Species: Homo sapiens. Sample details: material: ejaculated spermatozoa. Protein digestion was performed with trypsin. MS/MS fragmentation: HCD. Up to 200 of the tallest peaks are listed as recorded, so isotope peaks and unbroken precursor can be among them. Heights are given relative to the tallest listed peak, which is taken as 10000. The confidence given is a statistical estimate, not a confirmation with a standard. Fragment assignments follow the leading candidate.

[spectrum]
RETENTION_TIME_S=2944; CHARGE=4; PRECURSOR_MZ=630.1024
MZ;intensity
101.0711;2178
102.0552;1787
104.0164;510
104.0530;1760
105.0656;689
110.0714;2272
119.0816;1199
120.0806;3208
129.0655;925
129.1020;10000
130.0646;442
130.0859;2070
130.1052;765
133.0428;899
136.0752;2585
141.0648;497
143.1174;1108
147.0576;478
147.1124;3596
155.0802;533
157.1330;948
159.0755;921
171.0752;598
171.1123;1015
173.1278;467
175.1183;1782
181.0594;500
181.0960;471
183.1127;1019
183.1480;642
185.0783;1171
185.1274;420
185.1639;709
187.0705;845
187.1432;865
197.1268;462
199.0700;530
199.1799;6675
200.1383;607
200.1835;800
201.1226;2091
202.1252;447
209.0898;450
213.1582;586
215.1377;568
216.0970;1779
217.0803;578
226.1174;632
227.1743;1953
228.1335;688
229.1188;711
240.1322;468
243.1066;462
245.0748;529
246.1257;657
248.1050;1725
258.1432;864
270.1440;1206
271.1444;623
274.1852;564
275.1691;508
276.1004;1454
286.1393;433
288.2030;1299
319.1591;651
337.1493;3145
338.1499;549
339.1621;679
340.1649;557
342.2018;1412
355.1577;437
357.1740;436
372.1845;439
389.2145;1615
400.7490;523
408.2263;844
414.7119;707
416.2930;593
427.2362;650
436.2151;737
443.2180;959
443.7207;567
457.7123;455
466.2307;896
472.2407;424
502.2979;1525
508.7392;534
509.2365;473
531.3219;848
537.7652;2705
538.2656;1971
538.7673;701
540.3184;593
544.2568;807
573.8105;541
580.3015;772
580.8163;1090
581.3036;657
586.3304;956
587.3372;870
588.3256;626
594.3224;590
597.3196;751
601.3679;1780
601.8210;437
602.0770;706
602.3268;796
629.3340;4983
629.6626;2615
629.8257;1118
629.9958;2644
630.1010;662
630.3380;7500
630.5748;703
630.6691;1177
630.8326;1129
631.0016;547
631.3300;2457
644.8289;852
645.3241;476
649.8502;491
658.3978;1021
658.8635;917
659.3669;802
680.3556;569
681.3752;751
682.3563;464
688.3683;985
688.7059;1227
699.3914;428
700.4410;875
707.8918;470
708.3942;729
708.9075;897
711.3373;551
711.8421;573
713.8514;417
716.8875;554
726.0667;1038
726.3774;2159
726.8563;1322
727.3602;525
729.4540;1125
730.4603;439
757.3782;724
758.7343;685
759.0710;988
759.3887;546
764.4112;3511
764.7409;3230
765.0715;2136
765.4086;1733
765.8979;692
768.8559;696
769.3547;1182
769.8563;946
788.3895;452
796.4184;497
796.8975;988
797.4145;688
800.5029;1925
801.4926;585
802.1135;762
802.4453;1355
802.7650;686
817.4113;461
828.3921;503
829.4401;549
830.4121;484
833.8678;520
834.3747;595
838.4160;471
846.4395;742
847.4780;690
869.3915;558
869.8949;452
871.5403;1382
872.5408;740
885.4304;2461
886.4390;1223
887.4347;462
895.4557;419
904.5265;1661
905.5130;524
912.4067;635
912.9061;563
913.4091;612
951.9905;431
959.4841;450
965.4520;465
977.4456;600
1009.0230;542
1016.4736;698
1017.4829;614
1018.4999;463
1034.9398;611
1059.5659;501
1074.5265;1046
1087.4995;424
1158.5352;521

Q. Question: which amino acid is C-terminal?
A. The residue is lysine (K).

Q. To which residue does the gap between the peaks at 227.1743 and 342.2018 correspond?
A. Gap of 115.0275 observed, consistent with residue mass 115.0269 for aspartate (D).

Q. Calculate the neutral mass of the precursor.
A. 2516.380 Da, where the mass equals 4 times (m/z − 1.00728).

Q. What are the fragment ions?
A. imm(Q) at 101.0711, imm(F) at 120.0806, y1-H2O at 129.1020, y1-NH3 at 130.0859, y1-H2O 13C at 130.1052, imm(C(cam)) at 133.0428, y1 at 147.1124, a2 at 199.1799, a2 13C at 200.1835, b2 at 227.1743, y2-NH3 at 258.1432, y2 at 275.1691, b3 at 342.2018, y3-NH3 at 372.1845, y3 at 389.2145, int. DLKD at 472.2407, y4 at 502.2979, y5 at 601.3679, prec⁴⁺ at 630.1010, y12²⁺ at 681.3752, y18³⁺ at 688.3683, y18³⁺ 13C at 688.7059, y6 at 700.4410, y13-H2O²⁺ at 707.8918, y13-NH3²⁺ at 708.3942, y13²⁺ at 716.8875, y19³⁺ at 726.0667, y20³⁺ at 764.4112, y20³⁺ 13C at 764.7409, y20³⁺ 13C2 at 765.0715, y20³⁺ 13C3 at 765.4086, y14-NH3²⁺ at 788.3895, y14²⁺ at 796.8975, y21³⁺ at 802.1135, y21³⁺ 13C at 802.4453, y15²⁺ at 846.4395, y8 at 904.5265, y17-NH3²⁺ at 959.4841

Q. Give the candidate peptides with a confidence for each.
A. IIDLKDKVC[Carbamidomethyl]AQSNKGFVVINQK [firm]

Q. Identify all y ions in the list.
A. y1, y2, y3, y4, y5, y6, y8, y12, y13, y14, y15, y18, y19, y20 and y21.

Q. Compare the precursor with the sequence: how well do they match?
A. Calculated m/z: 630.1019; error: +0.8 ppm.

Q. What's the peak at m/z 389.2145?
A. The signal at m/z 389.2145 is annotated y3: the last 3 residues (NQK), charge 1+.